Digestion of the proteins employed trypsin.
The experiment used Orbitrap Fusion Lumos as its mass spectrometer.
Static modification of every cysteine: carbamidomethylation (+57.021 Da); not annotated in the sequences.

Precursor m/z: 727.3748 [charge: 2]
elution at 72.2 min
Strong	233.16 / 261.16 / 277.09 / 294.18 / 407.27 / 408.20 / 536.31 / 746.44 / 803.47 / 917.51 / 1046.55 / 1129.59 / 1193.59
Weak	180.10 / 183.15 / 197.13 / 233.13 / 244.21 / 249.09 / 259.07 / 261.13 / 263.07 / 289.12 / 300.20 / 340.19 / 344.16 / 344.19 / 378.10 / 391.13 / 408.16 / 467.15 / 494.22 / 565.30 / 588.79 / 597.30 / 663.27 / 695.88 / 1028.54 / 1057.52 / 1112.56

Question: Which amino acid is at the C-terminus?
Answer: Lysine [K].

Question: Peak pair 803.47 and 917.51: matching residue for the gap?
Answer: Here the gap is 114.04, a match for asparagine (N) with its residue mass of 114.04.

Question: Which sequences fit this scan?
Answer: FIM[+15.9949]ENGPIELFK (0.99)

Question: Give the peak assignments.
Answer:
  233.13 IM[+15.9949]-CO internal
  233.16 a2
  249.09 M[+15.9949]E-CO internal
  259.07 M[+15.9949]E-H2O internal
  261.13 IM[+15.9949] internal
  261.16 b2
  277.09 M[+15.9949]E internal
  294.18 y2
  340.19 PIE internal
  391.13 M[+15.9949]EN internal
  407.27 y3
  408.20 b3
  536.31 y4
  565.30 y10-CH4SO²⁺
  588.79 y10-NH3²⁺
  597.30 y10²⁺
  746.44 y6
  803.47 y7
  917.51 y8
  1028.54 y9-H2O
  1046.55 y9
  1129.59 y10-CH4SO
  1193.59 y10

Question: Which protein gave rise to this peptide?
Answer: HEAT repeat domain containing protein (EHI_050150, C4LTQ2), residues 647 to 658; the same sequence is also encoded elsewhere (other genes: 1).

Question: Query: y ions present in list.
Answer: y2, y3, y4, y6, y7, y8, y9 and y10.

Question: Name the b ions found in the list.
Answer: b2 and b3.